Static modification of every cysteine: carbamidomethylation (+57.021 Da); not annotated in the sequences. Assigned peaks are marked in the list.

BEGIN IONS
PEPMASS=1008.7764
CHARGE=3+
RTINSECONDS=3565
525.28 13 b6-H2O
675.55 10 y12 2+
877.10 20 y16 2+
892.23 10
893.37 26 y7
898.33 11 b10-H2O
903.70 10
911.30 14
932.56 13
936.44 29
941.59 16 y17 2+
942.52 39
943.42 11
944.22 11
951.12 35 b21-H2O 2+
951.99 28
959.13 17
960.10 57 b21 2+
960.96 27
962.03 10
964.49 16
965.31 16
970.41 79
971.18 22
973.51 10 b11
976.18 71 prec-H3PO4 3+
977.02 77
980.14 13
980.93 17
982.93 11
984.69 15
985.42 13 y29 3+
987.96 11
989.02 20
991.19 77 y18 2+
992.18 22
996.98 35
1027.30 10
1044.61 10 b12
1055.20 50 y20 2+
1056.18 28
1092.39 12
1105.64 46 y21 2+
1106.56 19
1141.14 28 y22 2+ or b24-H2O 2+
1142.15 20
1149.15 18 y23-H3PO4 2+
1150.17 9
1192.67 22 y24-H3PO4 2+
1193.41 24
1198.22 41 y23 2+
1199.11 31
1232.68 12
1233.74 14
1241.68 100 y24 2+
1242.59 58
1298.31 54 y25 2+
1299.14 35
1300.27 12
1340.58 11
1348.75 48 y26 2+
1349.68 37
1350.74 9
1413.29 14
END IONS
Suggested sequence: AEGATLSNATGAVESTSQAGDRGS(ph)VSSYDR, probability 0.45; else AEGATLSNATGAVESTSQAGDRGSVS(ph)SYDR, probability 0.30; else AEGATLSNATGAVESTSQAGDRGSVSS(ph)YDR, probability 0.20

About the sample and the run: The sample derives from Mus musculus. Sample conditions: material: hippocampus; time: 9 months of age; extract: TiO2-enriched phosphopeptides. Proteins were cut into peptides with trypsin. Spectra from LTQ Orbitrap Elite, fragmentation method CID. Fragment m/z values are accurate only to about 0.5.